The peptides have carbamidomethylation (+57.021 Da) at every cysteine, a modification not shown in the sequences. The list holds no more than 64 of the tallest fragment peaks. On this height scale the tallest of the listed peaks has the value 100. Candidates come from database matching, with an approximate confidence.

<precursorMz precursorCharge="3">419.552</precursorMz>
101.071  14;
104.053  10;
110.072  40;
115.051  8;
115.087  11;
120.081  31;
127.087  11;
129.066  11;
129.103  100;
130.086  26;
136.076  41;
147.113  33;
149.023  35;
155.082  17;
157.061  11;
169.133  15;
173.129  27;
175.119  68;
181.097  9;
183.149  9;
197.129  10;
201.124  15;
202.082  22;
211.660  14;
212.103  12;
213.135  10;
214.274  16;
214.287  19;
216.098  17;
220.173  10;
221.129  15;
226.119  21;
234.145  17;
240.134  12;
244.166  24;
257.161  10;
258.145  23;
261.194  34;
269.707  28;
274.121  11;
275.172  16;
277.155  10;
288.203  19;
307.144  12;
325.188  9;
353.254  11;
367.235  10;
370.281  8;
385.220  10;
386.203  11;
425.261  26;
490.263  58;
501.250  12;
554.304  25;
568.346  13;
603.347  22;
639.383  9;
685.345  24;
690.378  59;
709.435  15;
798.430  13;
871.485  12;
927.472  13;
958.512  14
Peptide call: SNKEIMEHIR
Certainty: very high
Competing matches: -
Modified residues: none | Molecular formula: C52H89N17O17S | Calculated monoisotopic mass: 1255.6343 Da | Explained intensity: 21% | Bonds covered: 8 of 9 | Protein: Small ribosomal subunit protein mS25 (MRPS25, P82663) | Protein's organism: Homo sapiens | Stretches of unproven order: S1-N2
Matched peaks: 175.119 is y1; 288.203 is y2; 425.261 is y3; 213.135 is y3 2+; 554.304 is y4; 685.345 is y5; 798.430 is y6; 927.472 is y7; 202.082 is b2; 104.053 is imm M; 110.072 is imm H

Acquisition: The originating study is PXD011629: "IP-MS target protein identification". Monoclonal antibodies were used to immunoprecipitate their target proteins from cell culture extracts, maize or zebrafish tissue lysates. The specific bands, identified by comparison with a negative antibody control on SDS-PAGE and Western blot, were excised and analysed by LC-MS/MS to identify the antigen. Experimental condition: material: SDS-PAGE gel band of immunoprecipitate; treatment: immunoprecipitation with monoclonal antibody; extract: antibody pull-down, in-gel digest. The digestion used trypsin. Peptide fragmentation: HCD.